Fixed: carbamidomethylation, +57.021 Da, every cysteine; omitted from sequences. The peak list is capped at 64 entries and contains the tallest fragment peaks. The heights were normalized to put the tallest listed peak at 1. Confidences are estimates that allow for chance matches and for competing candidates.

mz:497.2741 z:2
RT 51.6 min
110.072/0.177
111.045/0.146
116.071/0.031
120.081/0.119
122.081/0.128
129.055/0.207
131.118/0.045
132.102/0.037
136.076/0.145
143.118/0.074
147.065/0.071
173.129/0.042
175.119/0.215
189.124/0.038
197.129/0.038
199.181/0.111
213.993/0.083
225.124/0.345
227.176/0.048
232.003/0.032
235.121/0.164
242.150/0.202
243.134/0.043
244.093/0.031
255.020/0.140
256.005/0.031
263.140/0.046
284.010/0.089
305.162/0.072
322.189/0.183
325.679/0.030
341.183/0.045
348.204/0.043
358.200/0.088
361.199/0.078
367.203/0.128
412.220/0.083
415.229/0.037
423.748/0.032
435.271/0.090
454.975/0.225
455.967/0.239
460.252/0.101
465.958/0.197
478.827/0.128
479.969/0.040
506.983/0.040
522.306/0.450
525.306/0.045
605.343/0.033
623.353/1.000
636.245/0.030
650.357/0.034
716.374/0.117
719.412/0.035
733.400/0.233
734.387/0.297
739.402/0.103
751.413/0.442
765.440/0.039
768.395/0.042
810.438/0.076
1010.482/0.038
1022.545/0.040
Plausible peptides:
* [Acetyl]-SLQTSLFR (secure, 99%)
PTMs: acetylation on the N-terminus
Formula: C44H72N12O14
Theoretical neutral mass: 992.5291 Da
Backbone bonds with an ion: 6 of 7
Source protein: Two pore channel protein 2 (TPCN2, Q8NHX9)
Protein positions: 322-329
Neutral mass: 992.534 Da
Residues the ladder does not order: S1-L2
Annotated peaks: imm. F = 120.081, y1 = 175.119, b2-H2O = 225.124, LQ internal = 242.150, b2 = 243.134, y2-NH3 = 305.162, y2 = 322.189, y6-H2O 2+ = 367.203, y7-H2O 2+ = 423.748, y3 = 435.271, y4 = 522.306, y5-H2O = 605.343, y5 = 623.353, y6-H2O = 733.400, y6-NH3 = 734.387, y6 = 751.413

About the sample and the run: The sample was sourced from Homo sapiens. Digest: trypsin. The data were collected using HCD fragmentation.